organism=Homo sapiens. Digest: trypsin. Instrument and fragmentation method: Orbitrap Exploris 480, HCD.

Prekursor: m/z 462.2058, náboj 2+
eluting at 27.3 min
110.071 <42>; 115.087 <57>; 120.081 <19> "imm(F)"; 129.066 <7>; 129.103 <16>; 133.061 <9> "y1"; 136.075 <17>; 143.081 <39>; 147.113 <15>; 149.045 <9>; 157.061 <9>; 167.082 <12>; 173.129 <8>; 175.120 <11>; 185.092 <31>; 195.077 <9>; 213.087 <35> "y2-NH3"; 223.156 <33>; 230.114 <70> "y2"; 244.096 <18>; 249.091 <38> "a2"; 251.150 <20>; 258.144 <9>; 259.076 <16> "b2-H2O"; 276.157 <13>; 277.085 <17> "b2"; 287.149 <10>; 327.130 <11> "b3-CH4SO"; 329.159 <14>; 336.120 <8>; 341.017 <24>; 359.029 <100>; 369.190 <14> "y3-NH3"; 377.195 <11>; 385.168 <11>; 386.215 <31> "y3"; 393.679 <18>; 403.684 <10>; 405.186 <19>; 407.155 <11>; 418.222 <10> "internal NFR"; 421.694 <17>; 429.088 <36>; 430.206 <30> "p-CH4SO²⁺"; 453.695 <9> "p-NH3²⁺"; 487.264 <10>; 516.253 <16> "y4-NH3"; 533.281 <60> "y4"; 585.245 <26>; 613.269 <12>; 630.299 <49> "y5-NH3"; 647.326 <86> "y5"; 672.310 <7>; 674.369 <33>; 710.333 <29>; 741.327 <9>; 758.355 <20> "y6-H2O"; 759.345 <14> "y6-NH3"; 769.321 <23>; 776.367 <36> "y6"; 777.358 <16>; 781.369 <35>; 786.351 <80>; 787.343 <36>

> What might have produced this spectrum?
#1 M(ox)ENFRPN (0.99)